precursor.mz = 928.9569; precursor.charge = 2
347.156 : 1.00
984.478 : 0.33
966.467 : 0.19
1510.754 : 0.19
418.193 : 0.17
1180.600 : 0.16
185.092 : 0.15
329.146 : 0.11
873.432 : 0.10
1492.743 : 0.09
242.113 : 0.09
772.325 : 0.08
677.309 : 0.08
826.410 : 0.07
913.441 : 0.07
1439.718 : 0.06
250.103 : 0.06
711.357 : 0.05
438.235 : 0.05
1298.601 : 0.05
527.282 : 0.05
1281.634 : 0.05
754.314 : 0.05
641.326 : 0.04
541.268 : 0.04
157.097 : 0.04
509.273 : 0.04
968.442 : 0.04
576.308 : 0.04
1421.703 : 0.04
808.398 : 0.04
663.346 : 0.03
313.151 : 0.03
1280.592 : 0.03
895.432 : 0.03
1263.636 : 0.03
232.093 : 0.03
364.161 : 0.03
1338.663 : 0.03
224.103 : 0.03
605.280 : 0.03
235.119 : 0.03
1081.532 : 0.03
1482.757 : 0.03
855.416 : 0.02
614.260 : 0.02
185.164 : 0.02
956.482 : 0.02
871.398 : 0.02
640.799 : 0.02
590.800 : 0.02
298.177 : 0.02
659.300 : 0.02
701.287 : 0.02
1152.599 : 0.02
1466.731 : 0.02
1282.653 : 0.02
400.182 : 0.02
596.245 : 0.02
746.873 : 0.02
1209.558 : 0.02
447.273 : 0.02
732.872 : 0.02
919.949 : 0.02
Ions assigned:
internal-PS-CO 157.097
internal-PS 185.092
a2 185.164
internal-PSG-H2O 224.103
y3-H2O 232.093
internal-PH 235.119
internal-PSG 242.113
y3 250.103
internal-PVT 298.177
internal-APSG 313.151
y4-H2O 329.146
y4 347.156
internal-PHE 364.161
y5-H2O 400.182
y5 418.193
b4 447.273
internal-PVTGTA 527.282
b10²⁺ 541.268
b5 576.308
b11²⁺ 590.800
internal-PHESY 614.260
b12²⁺ 641.326
y8-H2O 659.300
b6 663.346
y8 677.309
internal-PHESYS 701.287
b14-H2O²⁺ 711.357
b15-H2O²⁺ 746.873
b7-H2O 808.398
b7 826.410
y10-H2O 855.416
y10 873.432
b8-H2O 895.432
b8 913.441
precursor-H2O²⁺ 919.949
a9 956.482
b9-H2O 966.467
b9 984.478
b10 1081.532
a11 1152.599
b11 1180.600
b12-H2O 1263.636
b13 1338.663
b14-H2O 1421.703
b14 1439.718
a15 1482.757
b15-H2O 1492.743
b15 1510.754
Interpretation: VLPHESYSAPVTGTAPSGS
Confidence: firm, 99%
Other candidates: none
Molecular formula: C81H125N21O29; Intensity explained: 87%; Backbone bonds with an ion: 13 of 18; Species: Akkermansia muciniphila; Order not fixed by the main ion series: V1-H4, S17-S19

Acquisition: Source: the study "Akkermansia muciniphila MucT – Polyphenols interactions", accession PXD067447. Organism(s): Akkermansia muciniphila ATCC BAA-835. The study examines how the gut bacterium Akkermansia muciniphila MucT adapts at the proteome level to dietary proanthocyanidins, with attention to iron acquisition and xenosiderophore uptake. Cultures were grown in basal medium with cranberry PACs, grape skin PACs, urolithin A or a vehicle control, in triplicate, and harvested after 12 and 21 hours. Enzyme: trypsin. Which instrument and fragmentation? Orbitrap Exploris 480 and HCD.